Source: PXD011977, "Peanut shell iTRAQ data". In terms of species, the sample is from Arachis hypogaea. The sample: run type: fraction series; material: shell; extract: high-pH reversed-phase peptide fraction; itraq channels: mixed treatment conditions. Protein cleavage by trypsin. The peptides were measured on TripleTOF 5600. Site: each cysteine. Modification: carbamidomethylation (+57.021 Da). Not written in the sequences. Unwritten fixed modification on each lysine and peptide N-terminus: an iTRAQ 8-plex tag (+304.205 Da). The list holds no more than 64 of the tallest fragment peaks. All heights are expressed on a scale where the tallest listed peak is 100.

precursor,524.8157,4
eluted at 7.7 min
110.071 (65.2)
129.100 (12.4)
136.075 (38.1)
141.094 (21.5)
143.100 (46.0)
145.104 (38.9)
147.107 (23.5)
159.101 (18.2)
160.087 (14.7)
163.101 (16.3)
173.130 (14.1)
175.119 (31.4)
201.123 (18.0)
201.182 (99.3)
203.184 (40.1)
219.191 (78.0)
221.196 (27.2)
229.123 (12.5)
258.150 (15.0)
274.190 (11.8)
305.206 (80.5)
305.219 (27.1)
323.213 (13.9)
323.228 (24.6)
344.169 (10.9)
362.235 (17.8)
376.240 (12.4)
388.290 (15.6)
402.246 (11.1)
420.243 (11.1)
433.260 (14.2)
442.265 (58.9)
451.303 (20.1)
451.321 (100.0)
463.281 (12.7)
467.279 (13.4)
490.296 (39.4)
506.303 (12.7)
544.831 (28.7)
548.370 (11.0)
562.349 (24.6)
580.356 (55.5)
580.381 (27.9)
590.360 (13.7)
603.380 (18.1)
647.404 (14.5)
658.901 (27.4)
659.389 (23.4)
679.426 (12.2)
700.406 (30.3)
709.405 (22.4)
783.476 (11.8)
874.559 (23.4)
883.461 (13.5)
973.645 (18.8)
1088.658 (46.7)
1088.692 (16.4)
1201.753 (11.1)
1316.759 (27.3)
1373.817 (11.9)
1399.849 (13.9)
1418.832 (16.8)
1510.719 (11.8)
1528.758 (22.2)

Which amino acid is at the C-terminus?
That is lysine (K).

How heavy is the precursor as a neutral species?
From (m/z − 1.00728) × 4 we get 2095.234 Da.

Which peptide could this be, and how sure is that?
HKVDIDTVEK [secure, 99%]

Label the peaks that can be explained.
451.321 y_1; 580.356 y_2; 679.426 y_3; 442.265 b_1; 874.559 b_2; 973.645 b_3; 1088.658 b_4; 544.831 b_4++; 1201.753 b_5; 1316.759 b_6; 658.901 b_6++; 709.405 b_7++; 506.303 b_8+++; 562.349 y_2-H2O; 700.406 b_7-H2O++; 110.071 Imm-H

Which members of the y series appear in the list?
y1, y2 and y3.